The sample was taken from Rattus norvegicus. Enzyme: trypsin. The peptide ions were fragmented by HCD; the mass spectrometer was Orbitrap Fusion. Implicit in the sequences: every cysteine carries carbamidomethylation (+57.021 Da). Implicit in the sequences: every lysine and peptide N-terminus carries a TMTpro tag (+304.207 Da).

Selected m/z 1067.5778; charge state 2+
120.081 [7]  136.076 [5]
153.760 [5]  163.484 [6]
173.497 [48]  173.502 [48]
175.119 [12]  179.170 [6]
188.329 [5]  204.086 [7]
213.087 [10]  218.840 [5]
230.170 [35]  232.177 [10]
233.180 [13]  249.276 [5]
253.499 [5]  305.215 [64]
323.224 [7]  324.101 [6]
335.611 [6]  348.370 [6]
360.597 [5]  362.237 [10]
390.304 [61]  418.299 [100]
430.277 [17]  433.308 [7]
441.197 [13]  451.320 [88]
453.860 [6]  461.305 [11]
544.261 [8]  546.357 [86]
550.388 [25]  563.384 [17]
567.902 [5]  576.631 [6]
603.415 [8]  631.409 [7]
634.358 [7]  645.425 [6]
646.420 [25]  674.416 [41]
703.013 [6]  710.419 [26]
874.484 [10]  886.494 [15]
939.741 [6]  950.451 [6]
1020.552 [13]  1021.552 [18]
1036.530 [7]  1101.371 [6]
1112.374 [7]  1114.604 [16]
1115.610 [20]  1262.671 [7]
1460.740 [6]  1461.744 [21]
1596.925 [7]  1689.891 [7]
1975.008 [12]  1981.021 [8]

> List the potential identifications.
IQQPDLDFYCVK
Probability correct: 99%

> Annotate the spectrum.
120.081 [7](immonium F)  136.076 [5](immonium Y)
153.760 [5](?)  163.484 [6](?)
173.497 [48](?)  173.502 [48](?)
175.119 [12](?)  179.170 [6](?)
188.329 [5](?)  204.086 [7](?)
213.087 [10](internal PD)  218.840 [5](?)
230.170 [35](?)  232.177 [10](?)
233.180 [13](?)  249.276 [5](?)
253.499 [5](?)  305.215 [64](whole tag)
323.224 [7](?)  324.101 [6](internal YC)
335.611 [6](?)  348.370 [6](?)
360.597 [5](?)  362.237 [10](?)
390.304 [61](a1)  418.299 [100](b1)
430.277 [17](?)  433.308 [7](y1-18)
441.197 [13](internal PDLD)  451.320 [88](y1)
453.860 [6](?)  461.305 [11](?)
544.261 [8](?)  546.357 [86](b2)
550.388 [25](y2)  563.384 [17](?)
567.902 [5](?)  576.631 [6](?)
603.415 [8](?)  631.409 [7](?)
634.358 [7](?)  645.425 [6](?)
646.420 [25](a3)  674.416 [41](b3)
703.013 [6](?)  710.419 [26](y3)
874.484 [10](?)  886.494 [15](b5)
939.741 [6](?)  950.451 [6](?)
1020.552 [13](y5)  1021.552 [18](?)
1036.530 [7](?)  1101.371 [6](?)
1112.374 [7](?)  1114.604 [16](b7)
1115.610 [20](b7 M+1)  1262.671 [7](?)
1460.740 [6](y9)  1461.744 [21](?)
1596.925 [7](?)  1689.891 [7](?)
1975.008 [12](?)  1981.021 [8](?)